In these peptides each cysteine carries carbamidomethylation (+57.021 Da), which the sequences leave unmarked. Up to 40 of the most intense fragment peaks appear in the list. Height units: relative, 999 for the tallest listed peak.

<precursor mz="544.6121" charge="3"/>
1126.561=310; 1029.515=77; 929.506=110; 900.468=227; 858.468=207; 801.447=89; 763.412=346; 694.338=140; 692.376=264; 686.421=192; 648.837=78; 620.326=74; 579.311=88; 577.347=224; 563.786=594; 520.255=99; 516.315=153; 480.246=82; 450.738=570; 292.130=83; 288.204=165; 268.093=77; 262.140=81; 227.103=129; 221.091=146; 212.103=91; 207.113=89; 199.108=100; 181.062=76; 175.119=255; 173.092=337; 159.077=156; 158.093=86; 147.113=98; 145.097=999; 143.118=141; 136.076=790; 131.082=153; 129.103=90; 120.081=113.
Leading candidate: TAYGLPEHADAFALR
Confidence: high, 99%
Molecular formula: C74H110N20O22 | Calculated mass: 1630.8104 Da | Precursor mass error: +2.5 ppm | Bond coverage: 11 of 14 | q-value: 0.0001 | Protein: Glucosidase II subunit alpha (aagr-3, Q20239) | Residues: 227-241 | Organism: Caenorhabditis elegans
Explained peaks: 120.081 (immonium F) | 136.076 (immonium Y) | 145.097 (a2) | 158.093 (y1-NH3) | 173.092 (b2) | 175.119 (y1) | 199.108 (int(PE-CO)) | 221.091 (int(YG)) | 227.103 (int(PE)) | 288.204 (y2) | 292.130 (int(AYG)) | 450.738 (y8^2) | 563.786 (y10^2) | 577.347 (y5) | 620.326 (y11^2) | 648.837 (y12^2) | 692.376 (y6) | 763.412 (y7) | 900.468 (y8) | 1029.515 (y9) | 1126.561 (y10)

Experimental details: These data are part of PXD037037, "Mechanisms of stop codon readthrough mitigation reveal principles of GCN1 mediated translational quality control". Species listed for the study: Caenorhabditis elegans and Homo sapiens. The peptides come from proteins digested with trypsin. The spectra come from Q Exactive HF, and fragmentation was by HCD.